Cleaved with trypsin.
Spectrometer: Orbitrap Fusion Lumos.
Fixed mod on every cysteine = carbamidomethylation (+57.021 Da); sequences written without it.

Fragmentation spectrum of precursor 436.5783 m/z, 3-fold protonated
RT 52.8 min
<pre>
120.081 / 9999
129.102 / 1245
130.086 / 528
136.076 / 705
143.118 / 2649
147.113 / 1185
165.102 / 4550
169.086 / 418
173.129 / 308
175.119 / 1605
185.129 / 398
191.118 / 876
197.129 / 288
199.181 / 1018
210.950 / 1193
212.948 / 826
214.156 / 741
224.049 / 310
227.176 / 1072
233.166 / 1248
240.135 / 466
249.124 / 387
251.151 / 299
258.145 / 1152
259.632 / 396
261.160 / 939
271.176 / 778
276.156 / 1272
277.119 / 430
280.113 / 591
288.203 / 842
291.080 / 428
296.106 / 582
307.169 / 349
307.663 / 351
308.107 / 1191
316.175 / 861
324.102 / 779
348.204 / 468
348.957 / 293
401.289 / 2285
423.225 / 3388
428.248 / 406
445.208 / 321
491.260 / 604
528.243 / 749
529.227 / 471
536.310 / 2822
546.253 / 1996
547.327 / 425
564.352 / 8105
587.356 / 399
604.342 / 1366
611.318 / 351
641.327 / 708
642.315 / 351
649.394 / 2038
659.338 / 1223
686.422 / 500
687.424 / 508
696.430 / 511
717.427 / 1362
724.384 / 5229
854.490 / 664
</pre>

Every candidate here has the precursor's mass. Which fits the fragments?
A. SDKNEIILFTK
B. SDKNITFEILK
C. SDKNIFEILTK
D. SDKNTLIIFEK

D (SDKNTLIIFEK). The matched b and y ions number 2 for A, 4 for B, 2 for C and 8 for D.

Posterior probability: 0.99
Interpreted peaks: 120.081 imm(F) | 129.102 y1-H2O | 130.086 y1-NH3 | 147.113 y1 | 258.145 y2-H2O | 276.156 y2 | 423.225 y3 | 445.208 b4 | 528.243 b5-H2O | 529.227 b5-NH3 | 536.310 y4 | 546.253 b5 | 641.327 b6-H2O | 642.315 b6-NH3 | 649.394 y5 | 659.338 b6